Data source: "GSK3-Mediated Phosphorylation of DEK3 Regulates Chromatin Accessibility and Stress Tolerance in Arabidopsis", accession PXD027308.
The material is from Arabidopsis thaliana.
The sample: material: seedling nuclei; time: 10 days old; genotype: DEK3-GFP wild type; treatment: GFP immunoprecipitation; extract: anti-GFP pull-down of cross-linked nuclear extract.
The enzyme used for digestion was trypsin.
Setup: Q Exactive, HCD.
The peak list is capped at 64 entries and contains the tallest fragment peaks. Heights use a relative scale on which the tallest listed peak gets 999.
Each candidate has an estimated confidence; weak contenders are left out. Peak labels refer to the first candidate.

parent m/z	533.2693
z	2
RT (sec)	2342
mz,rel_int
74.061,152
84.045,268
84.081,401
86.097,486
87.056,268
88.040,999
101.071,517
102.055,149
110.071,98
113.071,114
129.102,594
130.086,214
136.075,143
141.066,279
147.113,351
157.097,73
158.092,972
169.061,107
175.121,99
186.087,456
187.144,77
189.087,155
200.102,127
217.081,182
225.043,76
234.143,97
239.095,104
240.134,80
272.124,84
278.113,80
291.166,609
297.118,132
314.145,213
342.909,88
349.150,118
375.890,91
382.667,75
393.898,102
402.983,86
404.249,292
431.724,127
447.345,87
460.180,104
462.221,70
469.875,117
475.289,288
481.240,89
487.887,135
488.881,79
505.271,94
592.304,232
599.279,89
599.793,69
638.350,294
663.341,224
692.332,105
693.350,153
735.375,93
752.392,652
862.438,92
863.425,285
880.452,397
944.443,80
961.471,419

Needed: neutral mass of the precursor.
1064.524 Da, the result of (m/z minus 1.00728) times 2.

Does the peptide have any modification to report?
No, nothing to report.

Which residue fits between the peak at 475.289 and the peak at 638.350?
Delta = 163.061; match: tyrosine (Y) (residue mass 163.063).

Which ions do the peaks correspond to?
imm Q-NH3 at 84.05; imm K-NH3 at 84.08; imm L/I at 86.10; a1 at 87.06; imm Q at 101.07; y1-H2O at 129.10; y1-NH3 at 130.09; imm Y at 136.08; y1 at 147.11; a2 at 158.09; b2-NH3 at 169.06; b2 at 186.09; internal-AQ at 200.10; y2 at 234.14; internal-NY at 278.11; y3 at 291.17; b3-NH3 at 297.12; b3 at 314.15; internal-NYA at 349.15; y4 at 404.25; y8-H2O++ at 431.72; y5 at 475.29; y6 at 638.35; y7 at 752.39; y8-H2O at 862.44; y8-NH3 at 863.43; y8 at 880.45

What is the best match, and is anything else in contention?
NAQNYAIGSK (secure)

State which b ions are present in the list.
b2 and b3.